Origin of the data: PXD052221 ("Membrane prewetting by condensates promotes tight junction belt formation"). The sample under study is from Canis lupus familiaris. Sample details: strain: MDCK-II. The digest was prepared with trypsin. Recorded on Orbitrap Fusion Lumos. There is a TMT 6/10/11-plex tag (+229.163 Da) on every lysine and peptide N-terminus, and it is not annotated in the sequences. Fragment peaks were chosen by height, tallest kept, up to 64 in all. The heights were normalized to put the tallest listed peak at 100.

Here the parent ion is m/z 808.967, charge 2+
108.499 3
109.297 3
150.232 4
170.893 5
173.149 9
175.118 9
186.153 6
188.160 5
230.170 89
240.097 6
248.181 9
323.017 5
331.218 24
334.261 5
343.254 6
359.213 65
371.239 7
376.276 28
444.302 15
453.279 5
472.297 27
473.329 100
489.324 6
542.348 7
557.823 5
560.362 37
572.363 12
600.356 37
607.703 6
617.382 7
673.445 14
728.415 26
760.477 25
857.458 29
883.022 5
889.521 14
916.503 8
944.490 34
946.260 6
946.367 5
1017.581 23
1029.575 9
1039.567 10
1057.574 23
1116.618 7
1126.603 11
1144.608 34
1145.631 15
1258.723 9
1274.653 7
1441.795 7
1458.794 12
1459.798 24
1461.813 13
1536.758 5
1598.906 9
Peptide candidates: {"ELQQESLSPK": "99%"}
Modified residues: only the fixed ones
Molecular formula: C65[13C]8H123N15[15N]2O23
Calculated monoisotopic mass: 1615.9187 Da
Share of listed intensity explained: 77%
Bonds covered: 9 of 9
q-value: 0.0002
Measured neutral mass: 1615.919 Da
Order not shown by the fragments: none
Assigned peaks: 376.28 (y1) | 473.33 (y2) | 560.36 (y3) | 673.45 (y4) | 760.48 (y5) | 889.52 (y6) | 1017.58 (y7) | 1145.63 (y8) | 1258.72 (y9) | 359.21 (b1) | 472.30 (b2) | 600.36 (b3) | 728.42 (b4) | 857.46 (b5) | 944.49 (b6) | 1057.57 (b7) | 1144.61 (b8) | 542.35 (y3-H2O) | 1039.57 (b7-H2O) | 1126.60 (b8-H2O) | 331.22 (a1) | 444.30 (a2) | 572.36 (a3) | 1029.58 (a7) | 1116.62 (a8) | 230.17 (whole tag)